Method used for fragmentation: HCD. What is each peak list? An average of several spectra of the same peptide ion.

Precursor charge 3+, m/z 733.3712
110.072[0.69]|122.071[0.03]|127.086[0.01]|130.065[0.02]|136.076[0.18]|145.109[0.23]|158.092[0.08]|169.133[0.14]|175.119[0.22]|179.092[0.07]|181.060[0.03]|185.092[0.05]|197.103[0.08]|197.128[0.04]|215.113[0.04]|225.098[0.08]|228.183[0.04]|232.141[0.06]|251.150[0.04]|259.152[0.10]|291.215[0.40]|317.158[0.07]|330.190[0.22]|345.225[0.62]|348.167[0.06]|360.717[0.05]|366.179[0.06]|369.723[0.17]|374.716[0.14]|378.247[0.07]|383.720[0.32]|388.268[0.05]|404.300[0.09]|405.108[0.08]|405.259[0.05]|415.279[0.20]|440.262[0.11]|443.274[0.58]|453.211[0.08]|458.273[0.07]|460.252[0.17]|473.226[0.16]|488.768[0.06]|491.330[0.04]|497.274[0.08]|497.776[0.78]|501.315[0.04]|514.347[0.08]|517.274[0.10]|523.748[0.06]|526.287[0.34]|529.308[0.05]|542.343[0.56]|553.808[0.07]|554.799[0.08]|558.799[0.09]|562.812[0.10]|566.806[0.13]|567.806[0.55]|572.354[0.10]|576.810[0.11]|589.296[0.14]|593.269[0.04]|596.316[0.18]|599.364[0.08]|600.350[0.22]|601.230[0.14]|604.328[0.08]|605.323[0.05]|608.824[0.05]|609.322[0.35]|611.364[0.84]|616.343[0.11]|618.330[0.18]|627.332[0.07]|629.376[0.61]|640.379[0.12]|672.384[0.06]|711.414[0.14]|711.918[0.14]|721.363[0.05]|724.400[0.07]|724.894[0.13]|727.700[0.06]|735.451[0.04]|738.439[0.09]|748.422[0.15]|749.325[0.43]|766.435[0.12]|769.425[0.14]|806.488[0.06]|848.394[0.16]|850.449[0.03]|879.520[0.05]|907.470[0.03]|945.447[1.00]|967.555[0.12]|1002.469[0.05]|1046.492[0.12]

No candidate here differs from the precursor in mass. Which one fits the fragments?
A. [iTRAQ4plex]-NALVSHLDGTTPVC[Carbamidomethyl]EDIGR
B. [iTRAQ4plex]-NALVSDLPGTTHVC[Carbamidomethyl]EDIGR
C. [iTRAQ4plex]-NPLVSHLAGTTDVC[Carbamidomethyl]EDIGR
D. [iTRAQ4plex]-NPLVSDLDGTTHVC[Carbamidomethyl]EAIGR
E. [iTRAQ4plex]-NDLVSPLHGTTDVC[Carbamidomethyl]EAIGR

A = [iTRAQ4plex]-NALVSHLDGTTPVC[Carbamidomethyl]EDIGR. Counting the matched b and y ions gives 24 for A, 12 for B, 10 for C, 4 for D and 4 for E.

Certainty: secure
Peak identities: y8 = 945.45, b5-H2O = 611.36, b8^2 = 497.78, imm(H) = 110.07, y3 = 345.23, b5 = 629.38, b3 = 443.27, b4 = 542.34, b10-H2O^2 = 567.81, y6 = 749.33, b9^2 = 526.29, b6^2 = 383.72, tag ion = 145.11, b2 = 330.19, y1 = 175.12, a3 = 415.28, b11-H2O^2 = 618.33, y4 = 460.25, y7 = 848.39, y8^2 = 473.23, b6-H2O = 748.42, y5 = 589.30, PVC[Carbamidomethyl]ED internal = 601.23, PV-CO internal = 169.13, b6-H2O^2 = 374.72, y9 = 1046.49, b6 = 766.44, b7^2 = 440.26, b10^2 = 576.81, b1 = 259.15, a6 = 738.44, SH-CO internal = 197.10, SH internal = 225.10, y1-NH3 = 158.09, a4 = 514.35, SHLD internal = 453.21, C[Carbamidomethyl]ED internal = 405.11, b11^2 = 627.33, y9^2 = 523.75, parent-NH3^3 = 727.70, y2 = 232.14, b8-H2O^2 = 488.77, HLD internal = 366.18, b7 = 879.52, PV internal = 197.13, y2-NH3 = 215.11, HL internal = 251.15